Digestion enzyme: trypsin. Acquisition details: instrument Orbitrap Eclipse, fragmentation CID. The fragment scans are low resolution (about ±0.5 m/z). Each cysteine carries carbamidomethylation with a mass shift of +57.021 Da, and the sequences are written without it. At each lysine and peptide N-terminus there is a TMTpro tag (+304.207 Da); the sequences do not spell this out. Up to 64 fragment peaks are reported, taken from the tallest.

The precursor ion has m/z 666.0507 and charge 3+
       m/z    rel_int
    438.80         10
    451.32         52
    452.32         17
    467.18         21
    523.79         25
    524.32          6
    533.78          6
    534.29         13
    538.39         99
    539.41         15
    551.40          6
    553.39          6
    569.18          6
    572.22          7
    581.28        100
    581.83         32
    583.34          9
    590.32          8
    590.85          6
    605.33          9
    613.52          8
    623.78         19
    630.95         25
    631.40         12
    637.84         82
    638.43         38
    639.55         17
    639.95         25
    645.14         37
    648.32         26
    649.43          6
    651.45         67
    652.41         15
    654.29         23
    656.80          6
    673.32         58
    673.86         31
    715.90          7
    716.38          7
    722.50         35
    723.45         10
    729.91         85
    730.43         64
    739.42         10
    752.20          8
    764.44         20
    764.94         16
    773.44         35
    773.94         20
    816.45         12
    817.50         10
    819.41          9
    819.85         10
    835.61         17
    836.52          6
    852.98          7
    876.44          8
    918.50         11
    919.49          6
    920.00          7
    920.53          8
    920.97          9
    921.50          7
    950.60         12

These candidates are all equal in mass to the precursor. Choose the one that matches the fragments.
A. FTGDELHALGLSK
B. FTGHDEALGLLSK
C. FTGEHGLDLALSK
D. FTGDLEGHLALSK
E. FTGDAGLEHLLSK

Best fit: C

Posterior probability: 0.99
Ions assigned: b5^2 at 438.80; y1 at 451.32; b7^2 at 523.79; y2 at 538.39; y2+i at 539.41; b2 at 553.39; b8^2 at 581.28; b9^2 at 637.84; y3 at 651.45; y3+i at 652.41; b10^2 at 673.32; y4 at 722.50; y4+i at 723.45; b11^2 at 729.91; b4 at 739.42; y5 at 835.61; y5+i at 836.52; b5 at 876.44; y6 at 950.60